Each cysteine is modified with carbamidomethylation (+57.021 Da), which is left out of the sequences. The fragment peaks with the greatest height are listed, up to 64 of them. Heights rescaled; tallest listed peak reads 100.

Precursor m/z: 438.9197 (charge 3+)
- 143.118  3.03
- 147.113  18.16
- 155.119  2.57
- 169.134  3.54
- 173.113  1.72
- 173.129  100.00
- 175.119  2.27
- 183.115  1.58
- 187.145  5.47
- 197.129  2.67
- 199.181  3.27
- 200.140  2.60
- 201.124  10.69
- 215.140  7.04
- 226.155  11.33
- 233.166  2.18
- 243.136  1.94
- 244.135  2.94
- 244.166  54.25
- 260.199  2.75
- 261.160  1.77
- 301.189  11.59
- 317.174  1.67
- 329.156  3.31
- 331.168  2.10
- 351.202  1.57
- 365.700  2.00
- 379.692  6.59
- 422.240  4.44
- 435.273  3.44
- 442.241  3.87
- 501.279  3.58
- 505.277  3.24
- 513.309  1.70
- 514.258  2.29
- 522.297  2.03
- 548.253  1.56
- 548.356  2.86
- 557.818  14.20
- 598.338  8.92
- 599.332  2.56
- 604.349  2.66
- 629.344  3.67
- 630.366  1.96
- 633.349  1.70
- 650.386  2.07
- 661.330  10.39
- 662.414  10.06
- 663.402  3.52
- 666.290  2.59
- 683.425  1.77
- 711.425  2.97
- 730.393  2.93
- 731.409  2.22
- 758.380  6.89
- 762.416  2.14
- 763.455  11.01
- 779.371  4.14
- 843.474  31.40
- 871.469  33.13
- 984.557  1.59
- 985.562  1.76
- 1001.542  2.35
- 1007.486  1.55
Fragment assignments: 147.113 [y1]; 244.166 [y2]; 301.189 [y5^2]; 1001.542 [y8]; 501.279 [y8^2]; 557.818 [y9^2]; 201.124 [b2]; 226.155 [y2-18]; 183.115 [b2-18]; 173.129 [a2]; 215.140 [internal LE-28]; 243.136 [internal LE]
Candidate sequences:
  SILEDRFPIPK (fairly high)
Modified residues: none | Molecular formula: C61H99N15O17 | Monoisotopic mass: 1313.7343 Da | Share of listed intensity explained: 50% | Cleavages seen: 5 of 10 | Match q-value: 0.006 | Order taken from the database: S1-I2, E4-R6, F7-I9

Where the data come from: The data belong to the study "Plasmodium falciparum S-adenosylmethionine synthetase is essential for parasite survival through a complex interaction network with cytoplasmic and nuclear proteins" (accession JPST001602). Recorded for this sample: organism: Plasmodium falciparum; strain: NF54; extract: streptavidin pull-down of biotinylated proteins; method: nanoLC-MS/MS Orbitrap Exploris 480 DDA positive mode. Enzyme: trypsin. Dissociation method: HCD.